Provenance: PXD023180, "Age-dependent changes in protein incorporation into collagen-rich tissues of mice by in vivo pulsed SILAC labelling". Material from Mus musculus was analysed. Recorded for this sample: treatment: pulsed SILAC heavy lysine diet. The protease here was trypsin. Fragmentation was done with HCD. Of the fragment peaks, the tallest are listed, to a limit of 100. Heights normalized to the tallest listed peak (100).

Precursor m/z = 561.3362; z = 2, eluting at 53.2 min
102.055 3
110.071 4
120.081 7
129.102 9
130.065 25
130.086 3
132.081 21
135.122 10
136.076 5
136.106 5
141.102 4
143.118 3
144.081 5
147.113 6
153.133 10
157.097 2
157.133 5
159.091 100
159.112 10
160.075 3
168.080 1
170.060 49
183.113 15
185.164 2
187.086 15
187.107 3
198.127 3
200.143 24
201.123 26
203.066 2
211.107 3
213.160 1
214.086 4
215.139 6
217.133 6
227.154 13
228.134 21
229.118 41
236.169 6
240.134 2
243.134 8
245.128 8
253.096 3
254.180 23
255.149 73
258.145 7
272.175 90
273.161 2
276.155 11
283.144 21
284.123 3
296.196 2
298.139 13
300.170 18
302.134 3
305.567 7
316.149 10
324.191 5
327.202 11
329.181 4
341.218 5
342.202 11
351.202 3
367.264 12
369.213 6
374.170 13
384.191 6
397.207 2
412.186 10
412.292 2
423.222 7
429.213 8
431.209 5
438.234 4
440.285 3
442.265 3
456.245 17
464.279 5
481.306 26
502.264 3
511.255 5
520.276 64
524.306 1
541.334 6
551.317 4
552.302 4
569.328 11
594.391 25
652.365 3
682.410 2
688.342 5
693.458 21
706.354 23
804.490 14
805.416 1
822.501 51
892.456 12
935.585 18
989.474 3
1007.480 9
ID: WLEVINITK[+6.0201] (prob. 99%)
Modified residues: a heavy SILAC label on K9 | Formula: C47[13C]6H86N12O14 | Calculated mass: 1120.6588 Da | Mass error: -0.8 ppm | Bonds covered: 8 of 8 | Order taken from the database: none
Peak labels:
E immonium 102.055
y(1)-H2O 135.122
y(1)-NH3 136.106
y(1) 153.133
W immonium 159.091
y(2)-H2O 236.169
y(2) 254.180
a(2) 272.175
b(2) 300.170
internal LEV-H2O 324.191
internal VIN 327.202
internal NIT 329.181
internal INI 341.218
internal LEV 342.202
y(3) 367.264
b(3) 429.213
internal VINI 440.285
internal INIT 442.265
internal EVIN 456.245
y(4)-NH3 464.279
y(4) 481.306
y(5) 594.391
y(6) 693.458
y(7)-H2O 804.490
y(7) 822.501
y(8) 935.585